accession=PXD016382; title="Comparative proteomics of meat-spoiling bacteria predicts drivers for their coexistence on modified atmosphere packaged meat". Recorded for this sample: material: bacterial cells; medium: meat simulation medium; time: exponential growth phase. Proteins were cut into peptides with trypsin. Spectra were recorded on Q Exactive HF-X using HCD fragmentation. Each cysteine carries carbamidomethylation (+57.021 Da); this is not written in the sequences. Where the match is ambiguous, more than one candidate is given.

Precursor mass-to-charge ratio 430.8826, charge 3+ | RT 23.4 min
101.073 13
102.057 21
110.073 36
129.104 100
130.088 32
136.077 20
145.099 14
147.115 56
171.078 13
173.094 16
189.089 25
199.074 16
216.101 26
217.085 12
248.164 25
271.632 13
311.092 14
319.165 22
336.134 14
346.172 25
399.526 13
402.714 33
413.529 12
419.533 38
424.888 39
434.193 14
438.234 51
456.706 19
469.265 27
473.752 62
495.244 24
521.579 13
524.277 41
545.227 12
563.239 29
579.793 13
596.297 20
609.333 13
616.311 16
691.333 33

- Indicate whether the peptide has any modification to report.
  No, nothing to report.

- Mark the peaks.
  {"147.115": "y1", "319.165": "y3", "434.193": "y4", "563.239": "y5", "691.333": "y6", "346.172": "y6++", "402.714": "y7++", "438.234": "y8++", "473.752": "y9++", "524.277": "y10++", "129.104": "y1-H2O", "130.088": "y1-NH3", "545.227": "y5-H2O", "579.793": "y11-H2O++", "216.101": "a2", "145.099": "int. TA-CO", "173.094": "int. TA", "102.057": "imm(E)"}

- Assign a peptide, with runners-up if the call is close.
  #1 NETAAIKEDGDK [99%]

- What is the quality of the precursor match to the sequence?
  Calculated m/z 430.8773 implies an error of +12.4 ppm.

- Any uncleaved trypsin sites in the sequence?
  1 altogether: after K7.